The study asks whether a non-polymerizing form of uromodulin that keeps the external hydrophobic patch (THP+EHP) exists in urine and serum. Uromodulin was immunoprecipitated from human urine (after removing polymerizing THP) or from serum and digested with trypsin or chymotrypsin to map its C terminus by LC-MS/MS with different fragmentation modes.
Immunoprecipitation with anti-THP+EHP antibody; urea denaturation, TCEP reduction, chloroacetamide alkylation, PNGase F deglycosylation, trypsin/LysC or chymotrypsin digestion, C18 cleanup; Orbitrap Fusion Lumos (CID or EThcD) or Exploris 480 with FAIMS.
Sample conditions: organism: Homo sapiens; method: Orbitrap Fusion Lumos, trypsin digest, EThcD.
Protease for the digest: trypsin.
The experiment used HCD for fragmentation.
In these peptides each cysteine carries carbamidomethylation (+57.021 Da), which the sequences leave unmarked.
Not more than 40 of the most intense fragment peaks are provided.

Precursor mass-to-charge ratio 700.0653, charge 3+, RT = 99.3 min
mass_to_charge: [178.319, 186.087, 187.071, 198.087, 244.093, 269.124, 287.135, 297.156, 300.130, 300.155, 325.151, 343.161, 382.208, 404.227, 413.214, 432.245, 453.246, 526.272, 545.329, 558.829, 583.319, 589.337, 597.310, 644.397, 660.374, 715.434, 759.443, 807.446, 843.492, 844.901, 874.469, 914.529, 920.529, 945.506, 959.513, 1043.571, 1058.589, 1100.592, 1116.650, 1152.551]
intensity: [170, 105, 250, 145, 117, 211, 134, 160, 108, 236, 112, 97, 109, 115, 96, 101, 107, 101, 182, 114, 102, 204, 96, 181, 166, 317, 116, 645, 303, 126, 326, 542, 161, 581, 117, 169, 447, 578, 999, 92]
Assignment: GGTALAVNANLPVLPIAHNAGK (good, 90%)
Chemical formula: C93H156N28O27 | Intensity explained: 35% | Bonds covered: 6 of 21 | Precursor neutral mass: 2097.174 Da | Residues whose order the peaks leave open: G1-A4, L5-L11, P12-V13, P15-I16, H18-K22
Interpreted peaks: 198.087 b3-H2O; 269.124 b4-H2O; 287.135 b4; 300.130 int. NAN; 382.208 b5-H2O; 404.227 y8²⁺; 413.214 int. NANL; 453.246 b6-H2O; 526.272 y5; 558.829 y11²⁺; 597.310 y6; 807.446 y8; 920.529 y9; 1116.650 y11
Likely also present: GELGEAQAVLDAVK/2 at m/z 700.38, with 187.071 b2; 300.155 b3; 432.245 y4; 545.329 y5; 644.397 y6; 715.434 y7; 843.492 y8; 914.529 y9; 1043.571 y10; 1100.592 y11